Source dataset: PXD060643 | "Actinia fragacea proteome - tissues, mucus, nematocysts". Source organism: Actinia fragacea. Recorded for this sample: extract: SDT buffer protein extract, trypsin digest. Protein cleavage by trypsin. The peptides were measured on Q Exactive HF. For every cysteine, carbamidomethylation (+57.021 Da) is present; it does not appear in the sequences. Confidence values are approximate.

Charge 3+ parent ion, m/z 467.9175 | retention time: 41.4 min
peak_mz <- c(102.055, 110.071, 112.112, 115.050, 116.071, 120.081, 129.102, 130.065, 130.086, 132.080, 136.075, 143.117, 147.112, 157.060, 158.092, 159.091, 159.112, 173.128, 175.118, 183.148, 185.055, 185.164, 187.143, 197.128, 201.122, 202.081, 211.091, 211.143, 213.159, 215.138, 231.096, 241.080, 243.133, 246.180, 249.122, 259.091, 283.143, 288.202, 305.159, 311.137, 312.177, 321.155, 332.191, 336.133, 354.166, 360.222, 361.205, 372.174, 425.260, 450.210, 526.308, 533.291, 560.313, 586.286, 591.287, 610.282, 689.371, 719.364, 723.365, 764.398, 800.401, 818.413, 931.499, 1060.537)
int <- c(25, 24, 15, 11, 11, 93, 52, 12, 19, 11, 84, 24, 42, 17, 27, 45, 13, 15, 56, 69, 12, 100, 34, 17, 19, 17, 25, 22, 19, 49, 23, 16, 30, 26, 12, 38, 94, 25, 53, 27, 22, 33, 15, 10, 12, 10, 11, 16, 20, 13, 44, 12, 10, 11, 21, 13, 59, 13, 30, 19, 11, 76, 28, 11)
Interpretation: VIEEIEYTLHR, 99%
PTMs: none | Theoretical neutral mass: 1400.7300 Da | Error: +0.5 ppm | Explained intensity: 35% | Bonds covered: 9 of 10 | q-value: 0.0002 | Stretches of unproven order: V1-I2
Explained peaks: 185.164 -> a2 | 136.075 -> immonium Y | 818.413 -> y6 | 689.371 -> y5 | 175.118 -> y1 | 526.308 -> y4 | 931.499 -> y7 | 158.092 -> y1-NH3 | 102.055 -> immonium E | 110.071 -> immonium H | 312.177 -> y2 | 425.260 -> y3 | 213.159 -> b2 | 372.174 -> int IEE | 354.166 -> int IEE-H2O | 800.401 -> y6-H2O | 586.286 -> y9-H2O²⁺ | 1060.537 -> y8